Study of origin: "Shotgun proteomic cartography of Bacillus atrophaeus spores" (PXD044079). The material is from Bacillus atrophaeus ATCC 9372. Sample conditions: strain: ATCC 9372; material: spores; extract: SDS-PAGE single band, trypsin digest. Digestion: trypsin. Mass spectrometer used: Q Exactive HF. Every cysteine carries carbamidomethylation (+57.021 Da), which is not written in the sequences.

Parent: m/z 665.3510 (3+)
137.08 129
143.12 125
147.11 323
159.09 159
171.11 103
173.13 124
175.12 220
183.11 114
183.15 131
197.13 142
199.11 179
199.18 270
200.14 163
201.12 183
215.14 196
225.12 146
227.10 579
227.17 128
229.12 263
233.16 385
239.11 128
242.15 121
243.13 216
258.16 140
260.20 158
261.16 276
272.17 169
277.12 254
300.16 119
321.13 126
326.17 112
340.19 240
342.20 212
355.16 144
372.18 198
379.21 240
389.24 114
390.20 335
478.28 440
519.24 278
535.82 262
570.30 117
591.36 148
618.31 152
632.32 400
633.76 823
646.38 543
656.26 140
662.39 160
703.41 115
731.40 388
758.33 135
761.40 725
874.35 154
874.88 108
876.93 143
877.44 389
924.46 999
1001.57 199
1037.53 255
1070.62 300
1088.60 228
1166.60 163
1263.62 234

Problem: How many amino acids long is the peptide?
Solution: Residues: 17.

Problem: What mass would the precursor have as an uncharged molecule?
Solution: A neutral mass of 1993.031 Da follows from (m/z − 1.00728) × 3.

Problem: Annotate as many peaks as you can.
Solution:
y1+ 147.11
y2+ 260.20
y3+ 389.24
y6+ 646.38
y7+ 761.40
y8+ 924.46
y9+ 1037.53
y10+ 1166.60
y11+ 1263.62
b2+ 261.16
b3+ 390.20
b5+ 632.32
b6+ 731.40
a2+ 233.16
int(EVP) 326.17
int(PEI) 340.19
int(IEV) 342.20
int(EIE) 372.18
int(FEIE) 519.24

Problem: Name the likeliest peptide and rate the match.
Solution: LFEIEVPEIYDGTVELK
Chance of being right: 99%

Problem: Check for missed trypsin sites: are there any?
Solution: It has none.